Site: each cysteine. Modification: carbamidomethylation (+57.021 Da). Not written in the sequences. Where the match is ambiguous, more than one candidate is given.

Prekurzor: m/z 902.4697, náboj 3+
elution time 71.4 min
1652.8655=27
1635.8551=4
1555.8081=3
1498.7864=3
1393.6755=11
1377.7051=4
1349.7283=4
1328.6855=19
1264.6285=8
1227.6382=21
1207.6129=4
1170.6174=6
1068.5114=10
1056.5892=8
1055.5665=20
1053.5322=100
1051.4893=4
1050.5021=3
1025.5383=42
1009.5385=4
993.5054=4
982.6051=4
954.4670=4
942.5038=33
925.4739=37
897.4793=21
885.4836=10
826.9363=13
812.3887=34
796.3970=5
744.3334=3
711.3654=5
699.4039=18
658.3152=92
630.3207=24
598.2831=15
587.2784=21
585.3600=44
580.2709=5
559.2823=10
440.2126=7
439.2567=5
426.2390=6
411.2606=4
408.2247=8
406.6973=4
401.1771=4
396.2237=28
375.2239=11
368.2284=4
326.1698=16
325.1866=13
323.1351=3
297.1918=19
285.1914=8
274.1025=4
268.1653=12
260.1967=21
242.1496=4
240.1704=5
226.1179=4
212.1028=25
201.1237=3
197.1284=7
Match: RDESVAPGLQPGGLTGDLGWNPLDIK
Probability correct: 99%
Mods: none
Chemical formula: C119H189N33O39
Mass error: +1.9 ppm
Share of listed intensity explained: 81%
From protein: Uncharacterized protein (PTTT1_LOCUS32895, A0A8J9X8U2)
Location: 175-200
Measured neutral mass: 2704.387 Da
Peaks accounted for:
1053.5322,b10
658.3152,b6
585.3600,y5
1025.5383,a10
925.4739,b9
812.3887,b8
942.5038,y8
396.2237,internal PGLQ
1652.8655,y16
212.1028,internal NP
630.3207,a6
897.4793,a9
587.2784,b5
260.1967,y2
1227.6382,y11
1328.6855,y12
699.4039,y6
326.1698,internal PLD
325.1866,internal NPL
826.9363,y16++
268.1653,internal VAP
375.2239,y3
559.2823,a5
885.4836,y7
1264.6285,b13
440.2126,internal NPLD
1170.6174,y10
439.2567,internal PLDI
274.1025,internal TGD
406.6973,b8++
1377.7051,b14
1207.6129,b12
401.1771,b3
226.1179,internal QP
242.1496,internal LQ
1555.8081,y15
1498.7864,y14

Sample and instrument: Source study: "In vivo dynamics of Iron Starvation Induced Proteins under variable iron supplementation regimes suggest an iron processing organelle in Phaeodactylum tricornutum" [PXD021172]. Material from Phaeodactylum tricornutum was analysed. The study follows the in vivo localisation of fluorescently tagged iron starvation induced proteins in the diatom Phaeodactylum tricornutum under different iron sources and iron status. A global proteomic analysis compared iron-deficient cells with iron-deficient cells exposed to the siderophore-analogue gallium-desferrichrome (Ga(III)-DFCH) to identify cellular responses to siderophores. Recorded for this sample: material: cells. The digestion used trypsin. MS used: Q Exactive Plus.